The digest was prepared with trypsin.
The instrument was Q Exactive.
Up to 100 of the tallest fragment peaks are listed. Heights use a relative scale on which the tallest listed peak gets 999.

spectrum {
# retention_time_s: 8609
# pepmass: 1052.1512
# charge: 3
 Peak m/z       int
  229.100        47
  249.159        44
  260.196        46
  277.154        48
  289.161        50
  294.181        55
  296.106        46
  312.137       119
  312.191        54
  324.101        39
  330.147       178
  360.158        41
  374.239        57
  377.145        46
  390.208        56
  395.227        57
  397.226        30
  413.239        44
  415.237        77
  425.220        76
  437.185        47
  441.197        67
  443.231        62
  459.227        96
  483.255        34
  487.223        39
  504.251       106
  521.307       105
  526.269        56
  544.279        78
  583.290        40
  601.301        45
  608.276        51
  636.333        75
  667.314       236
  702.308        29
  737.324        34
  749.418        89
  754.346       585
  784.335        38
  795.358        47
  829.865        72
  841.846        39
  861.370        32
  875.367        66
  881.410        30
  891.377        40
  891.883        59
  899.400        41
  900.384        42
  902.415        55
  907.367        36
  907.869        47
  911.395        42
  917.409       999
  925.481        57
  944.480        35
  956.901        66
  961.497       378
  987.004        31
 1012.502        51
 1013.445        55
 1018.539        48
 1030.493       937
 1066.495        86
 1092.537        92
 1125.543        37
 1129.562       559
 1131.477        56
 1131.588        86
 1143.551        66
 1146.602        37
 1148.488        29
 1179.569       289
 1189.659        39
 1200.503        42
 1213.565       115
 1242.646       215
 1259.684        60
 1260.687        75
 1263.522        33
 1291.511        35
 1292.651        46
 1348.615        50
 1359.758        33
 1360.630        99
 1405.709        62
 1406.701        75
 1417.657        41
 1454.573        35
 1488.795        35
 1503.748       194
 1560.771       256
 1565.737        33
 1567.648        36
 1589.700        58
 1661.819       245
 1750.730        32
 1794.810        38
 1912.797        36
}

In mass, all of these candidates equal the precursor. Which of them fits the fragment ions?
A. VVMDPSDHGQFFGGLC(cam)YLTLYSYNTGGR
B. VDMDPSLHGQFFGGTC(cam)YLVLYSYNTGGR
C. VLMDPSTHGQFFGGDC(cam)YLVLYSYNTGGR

C, namely VLMDPSTHGQFFGGDC(cam)YLVLYSYNTGGR. How many b and y ions match? 8 for A, 17 for B and 25 for C.

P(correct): 99%
Labelled peaks:
YL-CO internal: 249.159
YL internal: 277.154
y3+: 289.161
C(cam)Y-CO internal: 296.106
C(cam)Y internal: 324.101
LMD internal: 360.158
FGGD internal: 377.145
y4+: 390.208
C(cam)YL internal: 437.185
b4+: 459.227
y5-NH3+: 487.223
y5+: 504.251
PSTHGQ internal: 608.276
y6+: 667.314
y7-NH3+: 737.324
y7+: 754.346
b15++: 795.358
b16++: 875.367
b8+: 881.410
y8-H2O+: 899.400
y8-NH3+: 900.384
y8+: 917.409
b17++: 956.901
b18++: 1013.445
y9+: 1030.493
b10+: 1066.495
y10+: 1129.562
b11+: 1213.565
y11+: 1242.646
y24++: 1348.615
b12+: 1360.630
y12+: 1405.709
y12+ M+1: 1406.701
b13+: 1417.657
y13+: 1565.737
b15+: 1589.700
y16+: 1794.810
b17+: 1912.797